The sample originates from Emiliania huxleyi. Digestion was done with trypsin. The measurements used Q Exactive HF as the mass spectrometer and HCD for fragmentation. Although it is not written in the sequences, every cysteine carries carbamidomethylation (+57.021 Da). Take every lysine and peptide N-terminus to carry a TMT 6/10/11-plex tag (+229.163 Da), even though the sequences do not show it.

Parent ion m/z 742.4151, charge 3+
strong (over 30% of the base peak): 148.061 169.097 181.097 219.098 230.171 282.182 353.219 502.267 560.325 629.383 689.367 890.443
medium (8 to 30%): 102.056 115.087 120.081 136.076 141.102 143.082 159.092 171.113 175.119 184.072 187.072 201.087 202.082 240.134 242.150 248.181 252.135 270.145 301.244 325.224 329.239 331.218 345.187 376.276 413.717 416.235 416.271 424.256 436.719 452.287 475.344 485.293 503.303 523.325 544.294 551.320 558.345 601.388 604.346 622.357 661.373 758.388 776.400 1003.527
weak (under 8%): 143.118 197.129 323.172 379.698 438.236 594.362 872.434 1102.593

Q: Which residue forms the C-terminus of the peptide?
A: Glutamate, written E.

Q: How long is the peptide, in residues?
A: 21 residues in total.

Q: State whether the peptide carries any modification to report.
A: No reportable modification.

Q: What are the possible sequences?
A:
1. VSSGESNLVLPTAPALAVAAE - 0.99

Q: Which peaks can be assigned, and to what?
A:
imm E: 102.056
y1: 148.061
y2-H2O: 201.087
y2: 219.098
tag ion: 230.171
int APA: 240.134
int AVA: 242.150
int PTA-H2O: 252.135
int PTA: 270.145
int PAL: 282.182
a1: 301.244
b1: 329.239
int APAL: 353.219
b2: 416.271
int PTAPA: 438.236
int PALAV: 452.287
b3-H2O: 485.293
b3: 503.303
int PALAVA: 523.325
int PTAPAL: 551.320
b4: 560.325
a5: 661.373
b5: 689.367
b6-H2O: 758.388
b6: 776.400
b7-H2O: 872.434
b7: 890.443
b8: 1003.527
b9: 1102.593

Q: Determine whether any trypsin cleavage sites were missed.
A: Count: 0.